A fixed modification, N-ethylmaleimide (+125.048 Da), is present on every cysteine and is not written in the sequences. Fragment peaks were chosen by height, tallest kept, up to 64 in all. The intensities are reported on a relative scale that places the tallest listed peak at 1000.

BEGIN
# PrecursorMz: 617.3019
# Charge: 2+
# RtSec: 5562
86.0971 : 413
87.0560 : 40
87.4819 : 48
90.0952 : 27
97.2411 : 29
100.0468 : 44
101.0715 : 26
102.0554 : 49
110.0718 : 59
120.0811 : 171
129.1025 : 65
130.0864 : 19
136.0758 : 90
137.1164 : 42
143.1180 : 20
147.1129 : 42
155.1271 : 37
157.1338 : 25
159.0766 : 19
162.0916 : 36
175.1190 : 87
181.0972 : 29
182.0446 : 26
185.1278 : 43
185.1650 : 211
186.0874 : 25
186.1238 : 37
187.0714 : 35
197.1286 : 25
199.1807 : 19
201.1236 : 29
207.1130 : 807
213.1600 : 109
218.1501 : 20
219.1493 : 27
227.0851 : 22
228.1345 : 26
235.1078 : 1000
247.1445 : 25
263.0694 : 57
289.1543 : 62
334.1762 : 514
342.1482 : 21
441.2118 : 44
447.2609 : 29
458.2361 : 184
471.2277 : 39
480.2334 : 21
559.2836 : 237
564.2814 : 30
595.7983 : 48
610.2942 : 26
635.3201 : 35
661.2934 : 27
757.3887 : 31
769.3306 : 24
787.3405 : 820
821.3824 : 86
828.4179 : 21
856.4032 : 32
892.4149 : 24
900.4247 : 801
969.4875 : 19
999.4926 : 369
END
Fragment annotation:
* 235.1078 = b2
* 787.3405 = y6
* 207.1130 = a2
* 900.4247 = y7
* 334.1762 = b3
* 86.0971 = imm(L/I)
* 999.4926 = y8
* 559.2836 = y5
* 185.1650 = int(VI-CO)
* 458.2361 = y4
* 120.0811 = imm(F)
* 213.1600 = int(VI)
* 175.1190 = y1
* 102.0554 = imm(E)
* 441.2118 = y4-NH3
* 187.0714 = int(GE)
* 447.2609 = b4
* 219.1493 = int(FV-CO)
* 247.1445 = int(FV)
* 769.3306 = y6-H2O
* 342.1482 = int(IC)
* 159.0766 = int(GE-CO)
Best match: SFVICTPGER 99%
Modified residues: only the fixed ones
Calculated mass: 1232.5860 Da
Precursor error: +2.7 ppm
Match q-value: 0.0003
Protein: Complex I assembly factor Egm, mitochondrial (Egm, Q5U117)
Protein positions: 231-240
Protein's organism: Drosophila melanogaster
Observed mass: 1232.589 Da
Stretches of unproven order: S1-F2, P7-E9

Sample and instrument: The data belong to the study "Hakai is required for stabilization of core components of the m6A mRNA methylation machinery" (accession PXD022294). Organism(s): Drosophila melanogaster. Recorded for this sample: strain: S2R+; material: cells; silac mix: Hakai knockdown (heavy) vs lacZ control knockdown (light), forward. Digestion of the proteins employed trypsin. Instrument: Q Exactive Plus; fragmentation: HCD.